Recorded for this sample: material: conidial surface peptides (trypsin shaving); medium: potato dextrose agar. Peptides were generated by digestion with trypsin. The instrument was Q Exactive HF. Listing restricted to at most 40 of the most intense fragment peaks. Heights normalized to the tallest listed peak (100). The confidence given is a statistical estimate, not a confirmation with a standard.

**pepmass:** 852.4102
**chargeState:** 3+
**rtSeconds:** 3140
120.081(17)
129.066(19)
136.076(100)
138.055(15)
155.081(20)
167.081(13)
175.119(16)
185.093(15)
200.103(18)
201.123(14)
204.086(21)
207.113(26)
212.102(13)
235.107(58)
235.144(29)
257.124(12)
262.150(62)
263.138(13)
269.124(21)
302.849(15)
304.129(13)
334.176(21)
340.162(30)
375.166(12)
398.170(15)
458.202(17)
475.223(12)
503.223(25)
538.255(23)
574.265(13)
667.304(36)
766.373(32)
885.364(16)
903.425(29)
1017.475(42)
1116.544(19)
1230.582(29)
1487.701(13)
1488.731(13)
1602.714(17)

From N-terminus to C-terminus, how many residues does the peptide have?
It contains 24 residues.

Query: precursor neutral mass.
(m/z − 1.00728) × 3 = 2554.209 Da.

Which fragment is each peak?
175.119 y1 +R, 262.150 y2 +S, 538.255 y4 +FE, 667.304 y5 +E, 766.373 y6 +V, 903.425 y7 +H, 1017.475 y8 +N, 1116.544 y9 +V, 1230.582 y10 +N, 129.066 b2 +AG, 200.103 b3 +A, 257.124 b4 +G, 340.162 b5-H2O, 503.223 b6-H2O, 574.265 b7-H2O, 207.113 internal YA-CO, 235.107 internal YA, 235.144 internal YV-CO, 263.138 internal YV, 334.176 internal AYV, 398.170 internal YAY, 120.081 imm F, 136.076 imm Y

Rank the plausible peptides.
AGAGTYAYVVDSGINVNHVEFESR
Chance of being right: 99%

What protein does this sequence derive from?
Alkaline protease 1 (alp1, P28296, Aspergillus fumigatus), residues 152 to 175.